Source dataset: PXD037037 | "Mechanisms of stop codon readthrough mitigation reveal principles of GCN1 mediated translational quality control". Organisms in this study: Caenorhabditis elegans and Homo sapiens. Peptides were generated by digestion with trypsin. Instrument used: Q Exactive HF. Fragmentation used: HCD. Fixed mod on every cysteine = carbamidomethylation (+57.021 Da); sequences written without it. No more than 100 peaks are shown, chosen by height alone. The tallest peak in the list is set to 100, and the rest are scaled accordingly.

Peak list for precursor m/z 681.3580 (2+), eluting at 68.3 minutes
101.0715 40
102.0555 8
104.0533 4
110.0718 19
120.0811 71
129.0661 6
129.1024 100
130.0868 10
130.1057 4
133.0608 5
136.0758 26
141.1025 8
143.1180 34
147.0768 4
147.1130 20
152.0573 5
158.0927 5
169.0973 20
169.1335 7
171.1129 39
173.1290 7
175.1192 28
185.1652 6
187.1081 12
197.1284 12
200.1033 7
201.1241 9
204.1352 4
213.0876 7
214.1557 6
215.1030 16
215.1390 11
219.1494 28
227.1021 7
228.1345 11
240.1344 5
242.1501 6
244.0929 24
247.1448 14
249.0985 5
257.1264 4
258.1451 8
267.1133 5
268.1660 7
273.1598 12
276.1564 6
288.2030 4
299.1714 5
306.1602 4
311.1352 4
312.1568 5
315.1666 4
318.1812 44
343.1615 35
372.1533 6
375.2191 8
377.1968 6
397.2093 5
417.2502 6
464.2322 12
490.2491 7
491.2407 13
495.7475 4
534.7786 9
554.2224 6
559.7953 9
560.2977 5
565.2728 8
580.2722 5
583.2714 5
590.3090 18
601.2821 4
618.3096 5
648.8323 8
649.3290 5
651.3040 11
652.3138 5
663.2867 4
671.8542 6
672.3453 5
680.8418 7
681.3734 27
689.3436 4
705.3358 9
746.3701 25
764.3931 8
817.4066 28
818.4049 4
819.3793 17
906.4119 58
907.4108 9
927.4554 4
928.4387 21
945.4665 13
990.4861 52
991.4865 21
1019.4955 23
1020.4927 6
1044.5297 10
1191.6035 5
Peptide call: AVFVQAGAQDVEK [99%]
Modified residues: none
Formula: C60H96N16O20
Monoisotopic mass: 1360.6987 Da
Intensity explained: 45%
Cleavages seen: 11 of 12
Protein match: Cytochrome b-c1 complex subunit 1, mitochondrial (ucr-1, P98080)
Protein positions: 120-132
Stretches of unproven order: A1-V2
Peak identities: 101.0715 = imm. Q | 102.0555 = imm. E | 120.0811 = imm. F | 129.1024 = y1-18 | 130.0868 = y1-17 | 130.1057 = y1-18 isotope | 143.1180 = a2 | 147.1130 = y1 | 171.1129 = b2 | 200.1033 = internal AGA | 257.1264 = internal QAG | 258.1451 = y2-18 | 276.1564 = y2 | 299.1714 = internal VQA | 318.1812 = b3 | 343.1615 = internal QDV | 372.1533 = internal GAQD | 375.2191 = y3 | 417.2502 = b4 | 464.2322 = y9-18^2+ | 490.2491 = y4 | 601.2821 = y5-17 | 618.3096 = y5 | 672.3453 = precursor-18^2+ | 689.3436 = y6 | 746.3701 = y7 | 817.4066 = y8 | 818.4049 = y8 isotope | 927.4554 = y9-18 | 928.4387 = y9-17 | 945.4665 = y9 | 1044.5297 = y10 | 1191.6035 = y11